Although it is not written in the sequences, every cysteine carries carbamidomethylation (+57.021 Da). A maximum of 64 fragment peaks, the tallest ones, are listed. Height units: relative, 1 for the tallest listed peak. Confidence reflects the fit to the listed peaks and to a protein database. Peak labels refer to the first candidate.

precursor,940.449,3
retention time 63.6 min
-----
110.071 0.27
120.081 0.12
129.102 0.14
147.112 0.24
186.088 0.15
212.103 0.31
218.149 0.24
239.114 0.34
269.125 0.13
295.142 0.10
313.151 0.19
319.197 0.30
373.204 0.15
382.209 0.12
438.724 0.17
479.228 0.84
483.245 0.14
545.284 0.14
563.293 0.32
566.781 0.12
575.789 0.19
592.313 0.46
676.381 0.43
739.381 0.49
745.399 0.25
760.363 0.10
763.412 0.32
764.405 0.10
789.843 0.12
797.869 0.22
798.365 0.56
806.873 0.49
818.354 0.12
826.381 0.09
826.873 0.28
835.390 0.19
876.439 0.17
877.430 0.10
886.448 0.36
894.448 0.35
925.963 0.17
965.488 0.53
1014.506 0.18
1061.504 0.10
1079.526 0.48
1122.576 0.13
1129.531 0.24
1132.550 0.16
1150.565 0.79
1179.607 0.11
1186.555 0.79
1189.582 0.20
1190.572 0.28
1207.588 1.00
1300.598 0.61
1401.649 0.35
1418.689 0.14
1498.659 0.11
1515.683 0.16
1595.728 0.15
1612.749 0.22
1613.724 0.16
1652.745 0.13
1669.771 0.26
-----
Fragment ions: 147.112: y1+ +K, 218.149: y2+ +A, 319.197: y3+ +T, 479.228: y4+ +C, 592.313: y5+ +I, 739.381: y6+ +F, 886.448: y7+ +F, 1014.506: y8+ +Q, 1129.531: y9+ +S[Formyl], 1186.555: y10+ +G, 1300.598: y11+ +N, 1401.649: y12+ +T, 1515.683: y13+ +N, 1612.749: y14+ +P, 806.873: y14++, 1669.771: y15+ +G, 835.390: y15++, 239.114: b2+ +HT, 563.293: b6+, 676.381: b7+ +L, 763.412: b8+ +S, 382.209: b8++, 894.448: b9+ +M, 965.488: b10+ +A, 483.245: b10++, 1079.526: b11+ +N, 1150.565: b12+ +A, 575.789: b12++, 1207.588: b13+ +G, 1418.689: b15+ +PN, 760.363: b16++ +T, 129.102: y1-H2O+, 1498.659: y13-NH3+, 1595.728: y14-NH3+, 797.869: y14-H2O++, 798.365: y14-NH3++, 1652.745: y15-NH3+, 826.381: y15-H2O++, 826.873: y15-NH3++, 545.284: b6-H2O+, 745.399: b8-H2O+, 373.204: b8-H2O++, 876.439: b9-H2O+, 438.724: b9-H2O++, 1132.550: b12-H2O+, 566.781: b12-H2O++, 1189.582: b13-H2O+, 1190.572: b13-NH3+, 1122.576: a12+, 186.088: int. AN, 212.103: int. PN, 269.125: int. GPN, 295.142: int. FF, 313.151: int. PNT, 110.071: imm(H), 120.081: imm(F)
Match: HTGPGILSMANAGPNTNGS[Formyl]QFFICTAK
Chance of being right: 0.90
Bonds covered: 22 of 26 | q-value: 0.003 | Order not fixed by the main ion series: H1-T2, G3-I6

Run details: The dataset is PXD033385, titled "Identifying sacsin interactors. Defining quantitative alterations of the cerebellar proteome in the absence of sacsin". Organisms in this study: Homo sapiens and Mus musculus. The study asks what sacsin, the protein lost in the neurodegenerative ataxia ARSACS, does in neurons. Endogenous sacsin was immunoprecipitated from SH-SY5Y cells differentiated into neurons, with SACS knockout cells as the negative control, to find its interactors. Label-free proteomics compared cerebella of 5-month-old Sacs knockout and wild-type mice (3 each, each injected twice). Sample conditions: strain: C57BL/6; material: cerebellum; genotype: Sacs knockout; extract: whole tissue lysate (8 M urea); method: Orbitrap Exploris 480. Digestion protease: trypsin. Precursors were fragmented using HCD.